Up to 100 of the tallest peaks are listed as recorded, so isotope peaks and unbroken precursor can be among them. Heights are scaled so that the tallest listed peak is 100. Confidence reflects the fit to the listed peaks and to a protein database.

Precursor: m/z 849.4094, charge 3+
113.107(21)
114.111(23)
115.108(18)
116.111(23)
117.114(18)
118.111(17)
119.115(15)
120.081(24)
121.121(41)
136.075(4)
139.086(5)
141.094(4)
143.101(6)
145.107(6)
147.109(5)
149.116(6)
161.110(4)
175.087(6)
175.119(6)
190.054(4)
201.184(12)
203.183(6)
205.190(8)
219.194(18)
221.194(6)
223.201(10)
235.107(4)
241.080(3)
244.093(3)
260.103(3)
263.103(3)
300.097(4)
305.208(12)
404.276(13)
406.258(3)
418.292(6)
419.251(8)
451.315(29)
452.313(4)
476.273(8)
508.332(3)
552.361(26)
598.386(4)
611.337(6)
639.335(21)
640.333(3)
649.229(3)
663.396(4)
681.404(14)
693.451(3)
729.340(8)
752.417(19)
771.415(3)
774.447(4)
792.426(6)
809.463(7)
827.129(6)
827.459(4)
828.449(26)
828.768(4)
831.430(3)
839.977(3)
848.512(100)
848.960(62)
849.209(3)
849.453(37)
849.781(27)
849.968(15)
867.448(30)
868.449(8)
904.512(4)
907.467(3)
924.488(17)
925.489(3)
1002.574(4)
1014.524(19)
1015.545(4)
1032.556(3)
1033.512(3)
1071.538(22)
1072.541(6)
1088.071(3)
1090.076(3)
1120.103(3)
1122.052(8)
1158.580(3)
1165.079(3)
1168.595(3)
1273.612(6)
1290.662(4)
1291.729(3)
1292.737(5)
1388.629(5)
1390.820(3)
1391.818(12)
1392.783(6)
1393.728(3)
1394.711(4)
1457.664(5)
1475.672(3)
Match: [+304.2054]-NGYIDFGW[+15.9949]DSFDQETK[+304.2054]
Probability correct: 85%
Alternatives: other (15%)
Mods: an iTRAQ 8-plex tag on the N-terminus, oxidation on W8 and an iTRAQ 8-plex tag on K16; Elemental formula: C101[13C]14H164N26[15N]2O37; Monoisotopic mass: 2545.2223 Da; Share of listed intensity explained: 47%; Cleavages seen: 15 of 15; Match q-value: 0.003; Protein match: Fucoxanthin-chlorophyll a-c binding protein B, chloroplastic (FCPB, Q08585); Location: 148-163; Measured neutral mass: 2545.206 Da
Fragment ions: 113.107 [tag reporter] | 114.111 [tag reporter] | 115.108 [tag reporter] | 116.111 [tag reporter] | 117.114 [tag reporter] | 118.111 [tag reporter] | 119.115 [tag reporter] | 121.121 [tag reporter] | 136.075 [immonium Y] | 235.107 [SF internal] | 244.093 [DQ internal] | 260.103 [GW[+15.9949] internal] | 263.103 [DF internal] | 305.208 [tag ion] | 419.251 [b1] | 451.315 [y1] | 476.273 [b2] | 552.361 [y2] | 611.337 [a3] | 639.335 [b3] | 640.333 [b3 iso1] | 663.396 [y3-H2O] | 681.404 [y3] | 729.340 [y9-H2O++] | 752.417 [b4] | 792.426 [y4-NH3] | 809.463 [y4] | 867.448 [b5] | 868.449 [b5 iso1] | 907.467 [y5-NH3] | 924.488 [y5] | 925.489 [y5 iso1] | 1014.524 [b6] | 1071.538 [b7] | 1072.541 [b7 iso1] | 1158.580 [y7] | 1273.612 [b8] | 1388.629 [b9] | 1457.664 [b10-H2O] | 1475.672 [b10]

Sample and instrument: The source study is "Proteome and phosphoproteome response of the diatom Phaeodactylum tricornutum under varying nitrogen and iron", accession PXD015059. In terms of species, the sample is from Phaeodactylum tricornutum. Recorded for this sample: material: cells. Proteins were cut into peptides with trypsin. The mass spectrometer used for acquisition was LTQ Orbitrap Velos.